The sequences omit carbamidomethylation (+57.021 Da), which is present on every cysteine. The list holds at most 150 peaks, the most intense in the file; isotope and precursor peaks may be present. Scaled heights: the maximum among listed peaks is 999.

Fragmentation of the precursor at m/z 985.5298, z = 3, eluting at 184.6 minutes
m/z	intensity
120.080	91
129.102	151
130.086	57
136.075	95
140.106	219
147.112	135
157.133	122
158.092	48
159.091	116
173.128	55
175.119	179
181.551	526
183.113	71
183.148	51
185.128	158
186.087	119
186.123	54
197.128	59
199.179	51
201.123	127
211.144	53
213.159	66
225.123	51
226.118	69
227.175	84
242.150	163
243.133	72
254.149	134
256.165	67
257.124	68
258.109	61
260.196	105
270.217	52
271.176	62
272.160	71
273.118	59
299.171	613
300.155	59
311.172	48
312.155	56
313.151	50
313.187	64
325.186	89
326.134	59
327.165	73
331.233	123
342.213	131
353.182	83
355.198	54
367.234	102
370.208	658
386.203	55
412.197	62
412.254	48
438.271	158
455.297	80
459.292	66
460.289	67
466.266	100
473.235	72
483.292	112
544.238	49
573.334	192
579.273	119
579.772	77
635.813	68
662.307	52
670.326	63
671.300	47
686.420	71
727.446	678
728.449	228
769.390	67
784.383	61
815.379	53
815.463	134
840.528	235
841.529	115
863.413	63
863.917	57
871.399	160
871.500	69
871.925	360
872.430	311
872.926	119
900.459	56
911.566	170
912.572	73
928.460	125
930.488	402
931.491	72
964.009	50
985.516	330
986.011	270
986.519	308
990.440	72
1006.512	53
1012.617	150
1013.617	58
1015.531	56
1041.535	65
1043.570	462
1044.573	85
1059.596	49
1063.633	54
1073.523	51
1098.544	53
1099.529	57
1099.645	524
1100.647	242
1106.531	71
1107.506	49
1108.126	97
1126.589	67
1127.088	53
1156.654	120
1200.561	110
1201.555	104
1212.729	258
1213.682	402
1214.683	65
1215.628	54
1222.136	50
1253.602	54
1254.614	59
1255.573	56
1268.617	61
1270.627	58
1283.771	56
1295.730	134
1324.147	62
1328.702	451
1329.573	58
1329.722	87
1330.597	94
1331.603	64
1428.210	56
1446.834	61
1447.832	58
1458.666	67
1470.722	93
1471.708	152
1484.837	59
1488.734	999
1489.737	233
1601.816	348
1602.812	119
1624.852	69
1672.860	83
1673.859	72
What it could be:
* LQGATCNNNK[Propionyl]LSLSNAISTALPLTQLR [50%]
* something unlisted [50%]
What each peak is: 175.119 (y1 +R) | 727.446 (y6) | 840.528 (y7 +L) | 911.566 (y8 +A) | 1012.617 (y9 +T) | 1099.645 (y10 +S) | 1212.729 (y11 +I) | 1283.771 (y12 +A) | 1484.837 (y14 +SN) | 1328.702 (y24²⁺) | 242.150 (b2 +LQ) | 299.171 (b3 +G) | 370.208 (b4 +A) | 579.273 (b10²⁺) | 1270.627 (b11 +L) | 635.813 (b11²⁺) | 1470.722 (b13 +SL) | 871.925 (b16²⁺ +SNA) | 158.092 (y1-NH3) | 412.254 (y7-NH3²⁺) | 225.123 (b2-NH3) | 353.182 (b4-NH3) | 1253.602 (b11-NH3) | 670.326 (b12-H2O²⁺) | 863.413 (b16-NH3²⁺) | 271.176 (a3) | 342.213 (a4) | 254.149 (internal-AIS-H2O) | 257.124 (internal-QGA) | 272.160 (internal-AIS) | 273.118 (internal-SNA) | 386.203 (internal-LSNA) | 579.772 (b10²⁺ 13C) | 728.449 (y6 13C) | 841.529 (y7 13C) | 863.917 (b16-NH3²⁺ 13C) | 872.430 (b16²⁺ 13C) | 872.926 (b16²⁺ 13C2) | 912.572 (y8 13C) | 1013.617 (y9 13C) | 1100.647 (y10 13C) | 1254.614 (b11-NH3 13C)

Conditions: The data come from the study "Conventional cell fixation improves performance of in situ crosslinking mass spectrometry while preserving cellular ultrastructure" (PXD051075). Organisms in this study: Escherichia coli and Homo sapiens. Experimental condition: strain: A549; material: cells; treatment: no fixation; dose: 1 mM labeling reagent; time: 30 min labeling; medium: Ham's F-12K with 10% FBS. Proteins were cut into peptides with trypsin. These are HCD spectra acquired on Orbitrap Eclipse.